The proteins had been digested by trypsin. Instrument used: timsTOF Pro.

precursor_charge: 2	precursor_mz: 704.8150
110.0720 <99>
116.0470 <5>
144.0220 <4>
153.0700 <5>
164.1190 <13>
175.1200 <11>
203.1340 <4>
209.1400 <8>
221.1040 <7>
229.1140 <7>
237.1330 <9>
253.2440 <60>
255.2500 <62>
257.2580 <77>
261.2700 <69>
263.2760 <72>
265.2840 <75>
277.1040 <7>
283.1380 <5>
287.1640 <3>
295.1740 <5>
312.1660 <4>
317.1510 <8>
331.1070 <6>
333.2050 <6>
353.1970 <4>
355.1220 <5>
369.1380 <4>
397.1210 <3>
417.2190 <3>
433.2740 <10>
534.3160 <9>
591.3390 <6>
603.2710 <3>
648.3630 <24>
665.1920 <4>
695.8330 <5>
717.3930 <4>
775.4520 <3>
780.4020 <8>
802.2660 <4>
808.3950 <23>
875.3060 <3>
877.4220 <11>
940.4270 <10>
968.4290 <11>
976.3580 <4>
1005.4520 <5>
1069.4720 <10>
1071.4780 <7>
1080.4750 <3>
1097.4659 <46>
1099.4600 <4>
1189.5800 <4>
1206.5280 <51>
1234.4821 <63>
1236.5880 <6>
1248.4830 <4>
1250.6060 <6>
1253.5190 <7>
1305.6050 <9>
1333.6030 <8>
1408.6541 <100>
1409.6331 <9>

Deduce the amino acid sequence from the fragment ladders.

Converting the precursor at m/z 704.8150 (2+) to neutral mass gives 1407.615 Da.

The y-ion series, read from the C-terminus, with a start of 19.018 (water plus a proton):
y ion 312.1660: +293.1482 = a gap (could be H + R, in either order)
y ion 875.3060: +563.1400 = residues not identified by this step
y ion 976.3580: +101.0520 = T
Delta mass, final y ion to intact peptide (MH+): 432.26 = Q with the terminal +304.21

For the b series, read from the N-terminus and start from a proton (1.007):
b1 433.2740: +432.2667 = Q with the terminal +304.21
b2 534.3160: +101.0420 = T
b3 591.3390: +57.0230 = G
b4 648.3630: +57.0240 = G
b5 808.3950: +160.0320 = C(+57.02)
b6 968.4290: +160.0340 = C(+57.02)
b7 1097.4659: +129.0369 = E
b9 1333.6030: +236.1371 = a gap (could be H + V, in either order)
From the end of the b ladder to the whole peptide (MH+, less water): 57.01 = G

From these steps alone: [+304.2071]-QTGGC[+57.0215]C[+57.0215]E(236.1371 Da)G.

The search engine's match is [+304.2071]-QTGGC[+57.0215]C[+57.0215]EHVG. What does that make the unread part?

The gap of 236.1371 is HV, calculated 236.127.
Whole peptide: calculated 1407.620 Da, measured 1407.615.

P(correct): 99%
Annotated peaks: 312.17 (y3), 875.31 (y8), 976.36 (y9), 433.27 (b1), 534.32 (b2), 591.34 (b3), 648.36 (b4), 808.40 (b5), 968.43 (b6), 1097.47 (b7), 1333.60 (b9), 780.40 (a5), 940.43 (a6), 1069.47 (a7), 1305.61 (a9), 110.07 (imm H)